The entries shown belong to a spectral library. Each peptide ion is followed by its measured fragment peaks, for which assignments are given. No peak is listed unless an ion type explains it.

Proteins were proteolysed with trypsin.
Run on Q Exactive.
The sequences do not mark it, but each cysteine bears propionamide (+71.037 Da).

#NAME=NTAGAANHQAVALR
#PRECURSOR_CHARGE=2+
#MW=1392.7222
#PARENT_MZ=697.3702
mz,Rel. Int.,label
110.072,0.411,Imm-H
143.082,0.169,AA internal
175.119,0.460,y1
188.103,0.498,a2
198.088,0.316,b2-18
216.098,0.968,b2
269.125,0.224,b3-18
287.135,0.165,b3
344.156,0.256,b4
359.241,0.395,y3
397.735,0.168,y7(2+)
415.192,0.142,b5
458.308,0.176,y4
490.276,0.174,y9(2+)
525.794,0.202,y10(2+)
529.347,0.455,y5
554.305,0.423,y11(2+)
581.312,0.165,y12-17(2+)
589.823,0.609,y12(2+)
640.350,0.342,y13(2+)
657.407,0.533,y6
688.364,0.225,precursor-18(2+)
688.861,0.493,precursor-17(2+)
794.464,0.598,y7
908.508,0.620,y8
979.544,0.714,y9
1050.583,0.246,y10
1107.601,1.000,y11
1178.637,0.642,y12
$$$$
Posterior probability: 0.99

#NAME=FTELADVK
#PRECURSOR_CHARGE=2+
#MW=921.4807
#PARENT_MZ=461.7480
mz,Rel. Int.,label
120.081,1.000,Imm-F
129.103,0.260,y1-18
130.087,0.098,y1-17
147.113,0.215,y1
221.129,0.217,a2
231.113,0.103,b2-18
246.182,0.259,y2
249.123,0.065,b2
300.156,0.078,LAD internal
361.209,0.065,y3
429.198,0.071,ELAD internal
432.246,0.092,y4
545.331,0.118,y5
674.376,0.155,y6
775.423,0.140,y7
$$$$
Posterior probability: 0.99

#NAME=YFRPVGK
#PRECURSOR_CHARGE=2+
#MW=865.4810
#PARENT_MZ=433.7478
mz,Rel. Int.,label
120.081,0.092,Imm-F
129.102,0.220,y1-18
130.087,0.150,y1-17
136.076,1.000,Imm-Y
147.113,0.153,y1
186.124,0.050,y2-18
204.135,0.131,y2
283.145,0.086,a2
400.258,0.035,y4
467.241,0.083,b3
556.359,0.101,y5
635.366,0.123,a5
663.362,0.071,b5
686.404,0.054,y6-17
692.393,0.048,a6
703.426,0.208,y6
720.387,0.078,b6
$$$$
Posterior probability: 0.99